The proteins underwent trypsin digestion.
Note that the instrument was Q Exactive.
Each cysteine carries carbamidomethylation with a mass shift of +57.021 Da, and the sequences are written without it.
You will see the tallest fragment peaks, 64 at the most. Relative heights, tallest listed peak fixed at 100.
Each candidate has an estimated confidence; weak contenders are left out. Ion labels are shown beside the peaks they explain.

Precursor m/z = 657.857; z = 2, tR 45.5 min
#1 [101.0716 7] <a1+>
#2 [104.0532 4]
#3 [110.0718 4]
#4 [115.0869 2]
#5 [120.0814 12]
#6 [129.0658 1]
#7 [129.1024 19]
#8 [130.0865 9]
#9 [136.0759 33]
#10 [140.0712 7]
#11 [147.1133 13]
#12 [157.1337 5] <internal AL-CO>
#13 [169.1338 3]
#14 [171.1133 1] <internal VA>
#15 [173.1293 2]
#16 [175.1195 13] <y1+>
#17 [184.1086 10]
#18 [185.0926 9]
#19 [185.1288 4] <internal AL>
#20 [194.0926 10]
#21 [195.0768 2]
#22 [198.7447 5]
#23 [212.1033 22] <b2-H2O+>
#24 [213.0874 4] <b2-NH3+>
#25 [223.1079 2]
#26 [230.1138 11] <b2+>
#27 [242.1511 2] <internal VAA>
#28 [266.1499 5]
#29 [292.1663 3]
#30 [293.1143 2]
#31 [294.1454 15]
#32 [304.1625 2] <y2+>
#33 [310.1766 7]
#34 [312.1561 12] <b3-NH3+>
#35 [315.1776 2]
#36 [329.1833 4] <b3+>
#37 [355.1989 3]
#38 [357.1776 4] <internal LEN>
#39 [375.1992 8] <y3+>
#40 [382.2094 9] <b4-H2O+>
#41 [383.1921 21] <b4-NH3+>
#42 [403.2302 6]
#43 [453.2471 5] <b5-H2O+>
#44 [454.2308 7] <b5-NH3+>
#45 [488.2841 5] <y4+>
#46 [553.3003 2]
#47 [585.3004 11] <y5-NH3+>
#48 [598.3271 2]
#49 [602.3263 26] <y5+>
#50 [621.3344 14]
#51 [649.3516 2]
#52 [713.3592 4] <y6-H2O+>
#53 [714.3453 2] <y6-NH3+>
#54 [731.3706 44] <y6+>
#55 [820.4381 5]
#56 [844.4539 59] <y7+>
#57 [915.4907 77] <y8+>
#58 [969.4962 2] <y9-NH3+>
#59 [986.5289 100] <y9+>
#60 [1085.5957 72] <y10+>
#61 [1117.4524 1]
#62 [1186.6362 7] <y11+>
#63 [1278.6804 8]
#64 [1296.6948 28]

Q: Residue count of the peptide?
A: The peptide has 12 residues.

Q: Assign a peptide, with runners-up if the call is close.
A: QTVAALENIAER
Confidence: confident

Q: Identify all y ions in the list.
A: y1, y2, y3, y4, y5, y6, y7, y8, y9, y10 and y11.

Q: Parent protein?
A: HAMP domain-containing protein (FUT82_05875, A0AAE6M7A9, Treponema phagedenis), residues 329 to 340 (other genes whose proteins hold it: 1).

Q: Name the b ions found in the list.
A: b2 and b3.